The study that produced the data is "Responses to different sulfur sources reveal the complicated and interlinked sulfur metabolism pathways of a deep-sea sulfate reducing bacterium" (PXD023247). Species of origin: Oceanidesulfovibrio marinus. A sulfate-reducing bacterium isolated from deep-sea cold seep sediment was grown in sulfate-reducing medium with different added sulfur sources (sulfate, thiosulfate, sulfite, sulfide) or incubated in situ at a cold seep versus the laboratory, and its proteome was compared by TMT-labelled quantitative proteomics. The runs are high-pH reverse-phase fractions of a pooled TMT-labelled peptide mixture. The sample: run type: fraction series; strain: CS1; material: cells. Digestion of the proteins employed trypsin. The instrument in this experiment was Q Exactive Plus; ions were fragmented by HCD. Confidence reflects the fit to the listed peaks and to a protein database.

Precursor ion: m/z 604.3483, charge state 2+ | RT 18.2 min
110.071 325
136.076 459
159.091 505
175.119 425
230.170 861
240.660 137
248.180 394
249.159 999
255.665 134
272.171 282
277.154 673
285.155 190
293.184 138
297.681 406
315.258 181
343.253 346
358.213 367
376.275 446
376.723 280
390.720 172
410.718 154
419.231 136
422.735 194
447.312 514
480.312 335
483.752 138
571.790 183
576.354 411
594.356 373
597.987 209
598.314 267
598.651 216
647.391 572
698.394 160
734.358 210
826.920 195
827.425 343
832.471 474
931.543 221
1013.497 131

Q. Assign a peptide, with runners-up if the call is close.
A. YIVGQAEAK[TMT6plex] (99%)

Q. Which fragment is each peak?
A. {"y1": 376.275, "y2": 447.312, "y3": 576.354, "y4": 647.391, "y6": 832.471, "y7": 931.543, "b2": 277.154, "b3-H2O": 358.213, "a2": 249.159, "VGQ internal": 285.155, "imm(Y)": 136.076, "intact tag": 230.170}

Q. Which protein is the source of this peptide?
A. ATP-dependent protease ATPase subunit HslU (hslU, A0A6P1ZLK7), residues 18 to 26.

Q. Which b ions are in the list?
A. b2.

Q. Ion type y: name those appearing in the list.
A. y1, y2, y3, y4, y6 and y7.